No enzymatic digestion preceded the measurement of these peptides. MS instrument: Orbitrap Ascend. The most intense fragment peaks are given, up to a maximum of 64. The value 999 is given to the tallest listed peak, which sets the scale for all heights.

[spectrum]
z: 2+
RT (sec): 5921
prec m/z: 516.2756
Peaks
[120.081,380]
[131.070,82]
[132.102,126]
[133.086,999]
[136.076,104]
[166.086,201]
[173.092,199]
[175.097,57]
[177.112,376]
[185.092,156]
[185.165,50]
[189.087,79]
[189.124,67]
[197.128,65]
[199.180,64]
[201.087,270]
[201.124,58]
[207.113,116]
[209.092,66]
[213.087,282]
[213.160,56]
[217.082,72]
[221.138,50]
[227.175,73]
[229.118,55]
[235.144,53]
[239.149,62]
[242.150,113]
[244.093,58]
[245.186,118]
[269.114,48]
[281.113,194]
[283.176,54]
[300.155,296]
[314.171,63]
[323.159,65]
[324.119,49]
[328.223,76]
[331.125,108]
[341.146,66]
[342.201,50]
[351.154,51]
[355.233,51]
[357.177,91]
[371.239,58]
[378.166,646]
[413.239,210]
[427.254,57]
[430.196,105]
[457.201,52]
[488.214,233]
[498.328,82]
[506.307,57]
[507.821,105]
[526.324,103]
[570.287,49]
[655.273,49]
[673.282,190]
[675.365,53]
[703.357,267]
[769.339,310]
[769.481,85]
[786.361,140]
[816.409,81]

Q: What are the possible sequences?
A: AEVLLQPDF [almost certain, 99%]

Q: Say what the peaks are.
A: imm. F (120.08) | y1+ (166.09) | a2+ (173.09) | b2+ (201.09) | y2+ (281.11) | b3+ (300.16) | int QPD (341.15) | int EVL (342.20) | int LLQ (355.23) | y3+ (378.17) | b4+ (413.24) | y4-H2O+ (488.21) | a5+ (498.33) | b5+ (526.32)

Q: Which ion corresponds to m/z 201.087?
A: The peak at m/z 201.087 belongs to b2+, i.e. the first 2 residues (AE), charge 1+.

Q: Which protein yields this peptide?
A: Lipocalin-15 (LCN15, Q6UWW0), residues 20 to 28.

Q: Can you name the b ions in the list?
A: b2, b3, b4 and b5.